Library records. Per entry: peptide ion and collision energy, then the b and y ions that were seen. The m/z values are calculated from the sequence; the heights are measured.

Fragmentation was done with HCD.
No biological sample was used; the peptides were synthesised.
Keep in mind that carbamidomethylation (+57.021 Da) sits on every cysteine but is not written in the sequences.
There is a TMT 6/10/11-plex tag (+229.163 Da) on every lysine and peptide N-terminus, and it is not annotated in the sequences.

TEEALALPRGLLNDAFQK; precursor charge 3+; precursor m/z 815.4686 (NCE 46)
- <331.218, 31> b1
- <376.276, 58> y1
- <460.260, 39> b2
- <504.334, 24> y2
- <589.303, 71> b3
- <605.853, 4> b9 2+
- <634.364, 6> b10 2+
- <651.403, 18> y3
- <660.340, 100> b4
- <722.440, 23> y4
- <744.430, 3> y11 2+
- <773.424, 65> b5
- <837.467, 8> y5
- <844.461, 68> b6
- <861.983, 14> b14 2+
- <928.551, 2> y15 2+
- <951.510, 8> y6
- <957.545, 24> b7
- <1064.594, 4> y7
- <1234.699, 2> y9

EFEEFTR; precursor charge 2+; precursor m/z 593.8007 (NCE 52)
- <175.119, 90> y1
- <276.167, 13> y2
- <359.213, 100> b1
- <423.235, 16> y3
- <506.281, 56> b2
- <552.278, 9> y4
- <635.324, 53> b3
- <681.320, 1> y5
- <764.366, 12> b4
- <828.389, 3> y6

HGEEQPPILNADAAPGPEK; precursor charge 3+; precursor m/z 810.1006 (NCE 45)
- <184.118, 2> b1 2+
- <212.629, 1> b2 2+
- <277.150, 12> b3 2+
- <301.689, 19> y3 2+
- <330.200, 2> y4 2+
- <341.672, 17> b4 2+
- <367.229, 38> b1
- <376.276, 61> y1
- <378.726, 5> y5 2+
- <405.701, 64> b5 2+
- <424.251, 16> b2
- <454.227, 20> b6 2+
- <502.754, 2> b7 2+
- <505.318, 28> y2
- <553.293, 47> b3
- <602.371, 37> y3
- <656.359, 1> y11 2+
- <659.393, 54> y4
- <682.336, 61> b4
- <756.445, 52> y5
- <810.394, 100> b5
- <827.482, 3> y6
- <907.447, 5> b6
- <1004.500, 1> b7
- <1117.584, 3> b8

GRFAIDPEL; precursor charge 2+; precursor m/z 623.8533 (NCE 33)
- <358.197, 4> y3
- <387.745, 1> b5 2+
- <445.258, 100> b6 2+
- <493.785, 1> b7 2+
- <558.306, 4> b8 2+
- <889.509, 3> b6

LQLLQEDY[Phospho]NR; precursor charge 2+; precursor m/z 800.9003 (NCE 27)
- <175.119, 35> y1
- <289.162, 6> y2
- <343.254, 72> b1
- <471.313, 56> b2
- <532.192, 100> y3
- <584.397, 54> b3
- <647.219, 37> y4
- <697.481, 56> b4
- <776.261, 15> y5
- <825.540, 30> b5
- <904.320, 12> y6
- <954.582, 25> b6
- <1017.404, 24> y7
- <1069.609, 53> b7
- <1130.488, 24> y8
- <1258.546, 6> y9
- <1426.682, 14> b9

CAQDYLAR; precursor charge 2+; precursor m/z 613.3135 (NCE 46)
- <175.119, 71> y1
- <246.156, 10> y2
- <359.240, 6> y3
- <390.201, 36> b1
- <461.238, 24> b2
- <522.303, 46> y4
- <589.297, 16> b3
- <637.330, 3> y5
- <704.323, 100> b4
- <765.389, 2> y6
- <836.426, 5> y7
- <867.387, 10> b5
- <980.471, 2> b6